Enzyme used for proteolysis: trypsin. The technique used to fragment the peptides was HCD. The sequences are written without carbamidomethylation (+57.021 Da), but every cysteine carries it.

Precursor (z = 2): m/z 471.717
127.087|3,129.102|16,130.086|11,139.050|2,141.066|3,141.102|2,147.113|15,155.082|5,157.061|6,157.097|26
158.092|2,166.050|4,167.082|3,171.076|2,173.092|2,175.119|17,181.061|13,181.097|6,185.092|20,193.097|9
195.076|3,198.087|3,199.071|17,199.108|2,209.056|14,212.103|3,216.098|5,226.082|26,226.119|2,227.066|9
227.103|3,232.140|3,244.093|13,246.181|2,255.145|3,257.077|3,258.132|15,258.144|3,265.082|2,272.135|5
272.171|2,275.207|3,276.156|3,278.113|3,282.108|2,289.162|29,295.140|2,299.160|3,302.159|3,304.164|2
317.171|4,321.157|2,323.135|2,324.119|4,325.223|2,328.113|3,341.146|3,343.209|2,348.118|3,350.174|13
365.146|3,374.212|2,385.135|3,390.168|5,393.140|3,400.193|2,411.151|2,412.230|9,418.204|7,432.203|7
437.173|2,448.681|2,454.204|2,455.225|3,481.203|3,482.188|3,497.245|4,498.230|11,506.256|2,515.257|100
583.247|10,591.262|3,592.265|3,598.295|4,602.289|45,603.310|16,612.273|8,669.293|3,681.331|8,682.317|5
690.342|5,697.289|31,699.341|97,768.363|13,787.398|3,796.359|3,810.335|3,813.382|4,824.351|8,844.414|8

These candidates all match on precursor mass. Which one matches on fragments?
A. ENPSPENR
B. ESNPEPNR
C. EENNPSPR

(A)
The counts of b and y ions that match are 11 for A, 5 for B and 3 for C.

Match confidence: confident, 99%
Peak identities:
- y4, 515.257
- y6, 699.341
- y5, 602.289
- y2, 289.162
- internal PS-CO, 157.097
- b2-H2O, 226.082
- internal PS, 185.092
- y1, 175.119
- y4^2, 258.132
- y6^2, 350.174
- b2, 244.093
- y4-NH3, 498.230
- b2-NH3, 227.066
- y6-H2O, 681.331
- y3, 418.204
- a2, 216.098
- y2-NH3, 272.135
- y6-NH3, 682.317
- b3-NH3, 324.119
- y7, 813.382
- y4-H2O, 497.245
- internal PS-H2O, 167.082
- y7-NH3, 796.359
- internal PE, 227.103
- b3, 341.146
- internal NP, 212.103
- b3-H2O, 323.135
- y3-H2O, 400.193
- y1-NH3, 158.092
- b4-NH3, 411.151
- internal PE-CO, 199.108
Probably mixed in: PGPSPGTSGGK/2 at m/z 471.24, with y1 147.113, b2 155.082, y6 506.256, y7 603.310, y8 690.342, y9 787.398, y10 844.414